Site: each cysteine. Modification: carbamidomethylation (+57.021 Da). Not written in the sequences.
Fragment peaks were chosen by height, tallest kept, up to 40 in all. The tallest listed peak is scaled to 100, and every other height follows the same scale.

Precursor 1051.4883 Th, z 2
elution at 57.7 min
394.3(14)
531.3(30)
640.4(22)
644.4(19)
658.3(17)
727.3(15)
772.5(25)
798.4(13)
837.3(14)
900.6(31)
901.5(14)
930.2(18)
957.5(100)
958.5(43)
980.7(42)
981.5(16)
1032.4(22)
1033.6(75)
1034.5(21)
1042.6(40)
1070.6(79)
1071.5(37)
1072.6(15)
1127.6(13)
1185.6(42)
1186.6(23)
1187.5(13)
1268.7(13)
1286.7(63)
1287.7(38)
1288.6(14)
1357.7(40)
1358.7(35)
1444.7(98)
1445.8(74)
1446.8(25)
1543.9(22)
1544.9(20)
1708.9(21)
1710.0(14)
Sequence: AATGEEVSATDLGGAQLHCSK (confidence 90%)
Mods: only the fixed ones; Molecular formula: C85H140N26O34S; Calculated mass: 2100.9746 Da; Precursor error: -6.0 ppm; Intensity explained: 85%; Precursor neutral mass: 2100.962 Da; Stretches of unproven order: G4-E5, G14-A15, C19-K21
Explained peaks: y3 = 394.3 | y4 = 531.3 | b7-H2O = 640.4 | y5 = 644.4 | b7 = 658.3 | b8-H2O = 727.3 | y6 = 772.5 | b9-H2O = 798.4 | y16 2+ = 837.3 | y8 = 900.6 | y18 2+ = 930.2 | y9 = 957.5 | y9 isotope = 958.5 | y19 2+ = 980.7 | b11 = 1032.4 | parent-H2O 2+ = 1042.6 | y10 = 1070.6 | y10 isotope = 1071.5 | b12-H2O = 1127.6 | y11 = 1185.6 | y11 isotope = 1186.6 | y12-H2O = 1268.7 | y12 = 1286.7 | y12 isotope = 1287.7 | y13 = 1357.7 | y13 isotope = 1358.7 | y14 = 1444.7 | y14 isotope = 1445.8 | y15 = 1543.9 | y15 isotope = 1544.9 | b18 = 1708.9 | b18 isotope = 1710.0

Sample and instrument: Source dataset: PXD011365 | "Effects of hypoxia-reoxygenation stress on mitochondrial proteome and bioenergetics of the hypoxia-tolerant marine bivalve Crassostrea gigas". Sample from Magallana gigas. The protease used was trypsin. Acquired with CID fragmentation. Fragments were measured at unit resolution, so match them within 0.5 m/z.